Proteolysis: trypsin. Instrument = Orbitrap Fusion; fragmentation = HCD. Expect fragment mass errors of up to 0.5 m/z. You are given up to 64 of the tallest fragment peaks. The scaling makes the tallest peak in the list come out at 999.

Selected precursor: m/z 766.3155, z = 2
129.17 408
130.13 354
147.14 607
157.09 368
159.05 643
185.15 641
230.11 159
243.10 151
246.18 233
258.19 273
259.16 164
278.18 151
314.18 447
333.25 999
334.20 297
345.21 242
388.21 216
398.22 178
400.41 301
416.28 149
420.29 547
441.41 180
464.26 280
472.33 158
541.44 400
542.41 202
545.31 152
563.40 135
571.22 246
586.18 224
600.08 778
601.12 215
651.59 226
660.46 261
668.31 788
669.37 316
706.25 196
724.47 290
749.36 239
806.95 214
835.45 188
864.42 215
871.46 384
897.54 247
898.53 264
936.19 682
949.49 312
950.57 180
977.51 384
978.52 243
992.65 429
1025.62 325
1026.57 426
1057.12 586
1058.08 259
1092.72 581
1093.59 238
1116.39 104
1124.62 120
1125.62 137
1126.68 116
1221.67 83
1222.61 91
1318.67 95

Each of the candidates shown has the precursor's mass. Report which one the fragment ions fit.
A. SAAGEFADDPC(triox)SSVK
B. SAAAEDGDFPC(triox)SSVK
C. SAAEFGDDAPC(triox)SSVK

Select A (SAAGEFADDPC(triox)SSVK).

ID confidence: 90%
Peaks accounted for:
y1 147.14
y2 246.18
y3 333.25
y4 420.29
y5 571.22
y6 668.31
y10 1116.39
b2 159.05
b3 230.11
b5 416.28
b6 563.40
b8 749.36
b9 864.42
y1-H2O 129.17
b5-H2O 398.22
b6-H2O 545.31
a5 388.21
y6 iso1 669.37